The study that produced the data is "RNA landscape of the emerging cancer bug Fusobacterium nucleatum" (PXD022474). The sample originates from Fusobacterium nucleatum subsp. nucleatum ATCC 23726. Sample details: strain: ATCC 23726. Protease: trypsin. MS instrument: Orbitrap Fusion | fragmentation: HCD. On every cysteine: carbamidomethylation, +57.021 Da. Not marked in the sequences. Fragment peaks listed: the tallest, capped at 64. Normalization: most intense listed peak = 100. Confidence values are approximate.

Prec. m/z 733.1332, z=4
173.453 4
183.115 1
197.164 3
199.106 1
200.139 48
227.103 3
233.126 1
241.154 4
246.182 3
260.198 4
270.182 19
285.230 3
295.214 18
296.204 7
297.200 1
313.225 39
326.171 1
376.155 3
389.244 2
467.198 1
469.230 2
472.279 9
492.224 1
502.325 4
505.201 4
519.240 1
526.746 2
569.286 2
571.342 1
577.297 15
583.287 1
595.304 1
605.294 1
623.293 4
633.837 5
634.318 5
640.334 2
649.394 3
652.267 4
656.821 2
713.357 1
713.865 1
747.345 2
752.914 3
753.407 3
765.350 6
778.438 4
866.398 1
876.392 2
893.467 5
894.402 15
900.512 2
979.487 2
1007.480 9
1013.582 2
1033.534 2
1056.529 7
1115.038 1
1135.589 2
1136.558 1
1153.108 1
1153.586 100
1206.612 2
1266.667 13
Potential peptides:
#1 SGGHQGVKADDLFIPEHQLESIVPEVK	weak, 45%
#2 SGGHQGVKADDLFLPEHQLESIVPEVK	weak, 45%
Neutral mass: 2928.504 Da
Marked peaks, assuming the first:
173.453 4 n/a
183.115 1 n/a
197.164 3 n/a
199.106 1 n/a
200.139 48 n/a
227.103 3 n/a
233.126 1 n/a
241.154 4 n/a
246.182 3 y_2
260.198 4 n/a
270.182 19 n/a
285.230 3 n/a
295.214 18 n/a
296.204 7 n/a
297.200 1 n/a
313.225 39 n/a
326.171 1 n/a
376.155 3 n/a
389.244 2 n/a
467.198 1 b_5
469.230 2 b_10²⁺
472.279 9 y_4
492.224 1 n/a
502.325 4 n/a
505.201 4 n/a
519.240 1 n/a
526.746 2 b_11²⁺
569.286 2 n/a
571.342 1 y_5
577.297 15 n/a
583.287 1 b_12²⁺
595.304 1 n/a
605.294 1 n/a
623.293 4 b_7
633.837 5 n/a
634.318 5 n/a
640.334 2 n/a
649.394 3 n/a
652.267 4 n/a
656.821 2 b_13²⁺
713.357 1 b_14²⁺
713.865 1 b_14²⁺ iso1
747.345 2 n/a
752.914 3 y_13²⁺
753.407 3 n/a
765.350 6 n/a
778.438 4 n/a
866.398 1 n/a
876.392 2 n/a
893.467 5 n/a
894.402 15 n/a
900.512 2 y_8
979.487 2 n/a
1007.480 9 n/a
1013.582 2 y_9
1033.534 2 n/a
1056.529 7 n/a
1115.038 1 b_21-NH3²⁺
1135.589 2 n/a
1136.558 1 n/a
1153.108 1 n/a
1153.586 100 n/a
1206.612 2 n/a
1266.667 13 n/a
Further peaks fit a co-eluting peptide: AKIPYDEFLEIK [z=2] - 200.139 is b_2 | 260.198 is y_2 | 313.225 is b_3 | 389.244 is y_3 | 502.325 is y_4 | 649.394 is y_5 | 778.438 is y_6 | 893.467 is y_7 | 1056.529 is y_8 | 1153.586 is y_9 | 1206.612 is b_10 | 1266.667 is y_10